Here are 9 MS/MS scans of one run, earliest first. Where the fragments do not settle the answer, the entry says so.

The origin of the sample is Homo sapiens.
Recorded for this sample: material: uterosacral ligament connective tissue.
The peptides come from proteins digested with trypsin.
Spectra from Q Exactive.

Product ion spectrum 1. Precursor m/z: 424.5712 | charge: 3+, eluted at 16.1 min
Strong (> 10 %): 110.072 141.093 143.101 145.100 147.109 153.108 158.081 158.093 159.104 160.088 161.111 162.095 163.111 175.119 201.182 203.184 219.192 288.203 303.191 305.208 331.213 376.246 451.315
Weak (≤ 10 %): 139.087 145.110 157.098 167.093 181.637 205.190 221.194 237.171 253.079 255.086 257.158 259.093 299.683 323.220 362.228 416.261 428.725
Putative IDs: {"[+304.2054]-AHEAALEAR": 0.50}
Precursor neutral mass: 1270.692 Da
Explained peaks: 110.072 immonium H; 158.093 y(1)-NH3; 175.119 y(1); 257.158 b(2)++; 376.246 b(1)

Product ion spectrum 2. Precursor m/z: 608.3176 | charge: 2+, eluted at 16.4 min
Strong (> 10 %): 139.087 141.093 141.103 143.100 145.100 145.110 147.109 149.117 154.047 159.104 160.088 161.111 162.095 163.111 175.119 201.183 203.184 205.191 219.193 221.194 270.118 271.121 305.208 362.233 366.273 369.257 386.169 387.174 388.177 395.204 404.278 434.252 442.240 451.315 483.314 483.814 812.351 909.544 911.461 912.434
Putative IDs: {"[+304.2054]-VSSQDYGR": 0.90}
Chemical formula: C44[13C]7H82N15[15N]O18 | Precursor neutral mass: 1214.621 Da
Explained peaks: 175.119 y(1); 395.204 y(3); 404.278 b(1); 812.351 y(7)

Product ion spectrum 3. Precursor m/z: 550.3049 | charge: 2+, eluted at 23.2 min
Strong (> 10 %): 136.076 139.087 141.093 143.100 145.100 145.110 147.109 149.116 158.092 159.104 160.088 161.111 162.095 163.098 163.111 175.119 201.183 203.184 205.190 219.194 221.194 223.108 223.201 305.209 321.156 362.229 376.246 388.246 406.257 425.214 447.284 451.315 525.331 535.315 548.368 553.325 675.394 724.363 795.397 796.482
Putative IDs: {"[+304.2054]-AAIDSYR": 0.90}
Chemical formula: C41[13C]7H78N13[15N]O15 | Precursor neutral mass: 1098.595 Da
Explained peaks: 136.076 immonium Y; 158.092 y(1)-NH3; 175.119 y(1); 305.209 whole tag; 321.156 y(2)-NH3; 376.246 b(1); 425.214 y(3); 447.284 b(2); 675.394 b(4); 724.363 y(6)

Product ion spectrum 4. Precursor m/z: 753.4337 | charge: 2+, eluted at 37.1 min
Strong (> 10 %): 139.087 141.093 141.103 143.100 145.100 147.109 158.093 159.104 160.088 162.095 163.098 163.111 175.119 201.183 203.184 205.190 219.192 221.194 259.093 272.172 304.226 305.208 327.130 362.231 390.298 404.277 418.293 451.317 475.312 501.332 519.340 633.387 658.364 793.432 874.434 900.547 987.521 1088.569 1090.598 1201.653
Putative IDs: {"[+304.2054]-LTISEQNIQR": 0.99}
Chemical formula: C57[13C]7H112N19[15N]O21 | Precursor neutral mass: 1504.853 Da
Explained peaks: 158.093 y(1)-NH3; 175.119 y(1); 390.298 a(1); 418.293 b(1); 501.332 b(2)-H2O; 519.340 b(2); 658.364 y(5); 874.434 y(7); 987.521 y(8); 1088.569 y(9); 1090.598 b(7)

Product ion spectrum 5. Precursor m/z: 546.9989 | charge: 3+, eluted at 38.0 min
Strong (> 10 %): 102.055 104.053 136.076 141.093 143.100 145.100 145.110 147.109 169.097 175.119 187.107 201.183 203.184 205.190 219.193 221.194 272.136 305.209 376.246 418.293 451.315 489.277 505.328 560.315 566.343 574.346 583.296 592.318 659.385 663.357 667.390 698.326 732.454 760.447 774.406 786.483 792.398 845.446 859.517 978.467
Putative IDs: {"[+304.2054]-LSSPAVITDK[+304.2054]": 0.99}
Chemical formula: C59[13C]14H127N17[15N]2O22 | Precursor neutral mass: 1637.975 Da
Explained peaks: 305.209 whole tag; 418.293 b(1); 451.315 y(1); 505.328 b(2); 566.343 y(2); 574.346 b(3)-H2O; 667.390 y(3); 732.454 a(5); 760.447 b(5); 859.517 b(6)
Probable co-eluting peptide: [+304.2054]-ATDAEADVASLNR (3+), giving 175.119 y(1); 489.277 y(4); 560.315 y(5); 592.318 b(3); 659.385 y(6); 663.357 b(4); 774.406 y(7); 792.398 b(5); 845.446 y(8); 978.467 b(7)

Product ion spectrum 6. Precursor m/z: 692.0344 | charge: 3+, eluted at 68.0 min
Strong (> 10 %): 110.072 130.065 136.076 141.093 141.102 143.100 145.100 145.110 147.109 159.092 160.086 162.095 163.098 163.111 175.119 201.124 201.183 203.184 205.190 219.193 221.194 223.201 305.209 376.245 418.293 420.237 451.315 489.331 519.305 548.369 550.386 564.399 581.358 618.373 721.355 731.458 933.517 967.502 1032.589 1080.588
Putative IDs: {"[+304.2054]-LAEISDVWEEM[+15.9949]K[+304.2054]": 0.98}
Chemical formula: C78[13C]14H148N20[15N]2O29S | Precursor neutral mass: 2073.081 Da
Explained peaks: 159.092 immonium W; 305.209 whole tag; 418.293 b(1); 451.315 y(1); 489.331 b(2); 618.373 b(3); 731.458 b(4); 933.517 b(6); 1032.589 b(7)

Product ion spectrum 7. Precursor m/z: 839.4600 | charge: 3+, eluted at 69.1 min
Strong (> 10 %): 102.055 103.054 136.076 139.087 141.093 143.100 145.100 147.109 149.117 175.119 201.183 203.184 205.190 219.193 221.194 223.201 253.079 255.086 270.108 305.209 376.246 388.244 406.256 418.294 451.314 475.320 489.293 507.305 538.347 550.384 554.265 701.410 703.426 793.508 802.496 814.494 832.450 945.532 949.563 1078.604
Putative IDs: {"[+304.2054]-AVLDVFEEGTEASAATAVK[+304.2054]": 0.99}
Chemical formula: C97[13C]14H182N26[15N]2O37 | Precursor neutral mass: 2515.358 Da
Explained peaks: 102.055 immonium E; 305.209 whole tag; 376.246 b(1); 451.314 y(1); 475.320 b(2); 550.384 y(2); 703.426 b(4); 793.508 y(5); 802.496 b(5); 949.563 b(6); 1078.604 b(7)

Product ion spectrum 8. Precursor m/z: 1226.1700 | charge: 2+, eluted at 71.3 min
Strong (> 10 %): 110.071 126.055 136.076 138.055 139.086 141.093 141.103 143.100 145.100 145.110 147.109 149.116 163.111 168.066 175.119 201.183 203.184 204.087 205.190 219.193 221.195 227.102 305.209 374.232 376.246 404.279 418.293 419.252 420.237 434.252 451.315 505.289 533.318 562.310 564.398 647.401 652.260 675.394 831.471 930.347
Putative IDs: {"[+304.2054]-EAGIPEFYDYDVALIK[+304.2054]": 0.90}
Chemical formula: C101[13C]14H175N23[15N]2O33 | Precursor neutral mass: 2450.325 Da
Explained peaks: 136.076 immonium Y; 305.209 whole tag; 434.252 b(1); 451.315 y(1); 505.289 b(2); 562.310 b(3); 564.398 y(2); 647.401 a(4); 652.260 int. PEFYD; 675.394 b(4)

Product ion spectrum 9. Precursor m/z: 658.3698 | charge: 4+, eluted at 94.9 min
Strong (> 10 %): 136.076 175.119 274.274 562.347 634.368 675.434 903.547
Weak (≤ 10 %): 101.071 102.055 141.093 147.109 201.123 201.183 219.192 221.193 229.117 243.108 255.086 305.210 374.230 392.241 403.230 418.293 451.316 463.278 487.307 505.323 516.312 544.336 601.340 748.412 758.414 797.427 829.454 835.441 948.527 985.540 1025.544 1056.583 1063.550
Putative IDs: {"[+304.2054]-GTVLLDLQETSLAGVANQLLDR": 0.99}
Chemical formula: C107[13C]7H196N31[15N]O38 | Precursor neutral mass: 2629.450 Da
Explained peaks: 101.071 immonium Q; 102.055 immonium E; 175.119 y(1); 305.210 whole tag; 403.230 y(3); 463.278 b(2); 516.312 y(4); 544.336 b(3)-H2O; 562.347 b(3); 675.434 b(4); 758.414 y(6); 829.454 y(7); 903.547 b(6); 985.540 y(9); 1056.583 y(10)